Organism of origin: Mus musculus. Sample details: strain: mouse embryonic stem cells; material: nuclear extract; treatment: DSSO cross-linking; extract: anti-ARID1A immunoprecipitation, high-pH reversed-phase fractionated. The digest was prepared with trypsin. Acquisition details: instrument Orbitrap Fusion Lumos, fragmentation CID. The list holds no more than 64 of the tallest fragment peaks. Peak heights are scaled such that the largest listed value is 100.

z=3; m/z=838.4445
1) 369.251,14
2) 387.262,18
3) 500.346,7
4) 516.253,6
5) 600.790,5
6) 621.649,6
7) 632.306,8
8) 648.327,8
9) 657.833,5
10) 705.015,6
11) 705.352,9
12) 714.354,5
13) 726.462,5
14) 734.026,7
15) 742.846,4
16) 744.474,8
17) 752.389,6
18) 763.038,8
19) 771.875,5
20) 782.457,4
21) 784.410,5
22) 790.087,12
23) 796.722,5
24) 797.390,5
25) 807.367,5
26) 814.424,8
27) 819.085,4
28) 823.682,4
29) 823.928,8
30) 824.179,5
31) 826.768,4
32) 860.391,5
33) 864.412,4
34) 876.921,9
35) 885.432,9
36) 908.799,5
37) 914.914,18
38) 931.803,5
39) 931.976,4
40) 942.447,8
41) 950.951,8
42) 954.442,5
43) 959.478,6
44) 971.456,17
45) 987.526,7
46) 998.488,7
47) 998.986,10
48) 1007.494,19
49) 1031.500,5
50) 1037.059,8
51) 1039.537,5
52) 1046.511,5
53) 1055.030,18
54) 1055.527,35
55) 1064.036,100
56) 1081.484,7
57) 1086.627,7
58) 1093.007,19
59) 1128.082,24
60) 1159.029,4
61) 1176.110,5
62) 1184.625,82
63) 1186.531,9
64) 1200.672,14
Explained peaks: no ion series assigned
Top candidate: no peptide assigned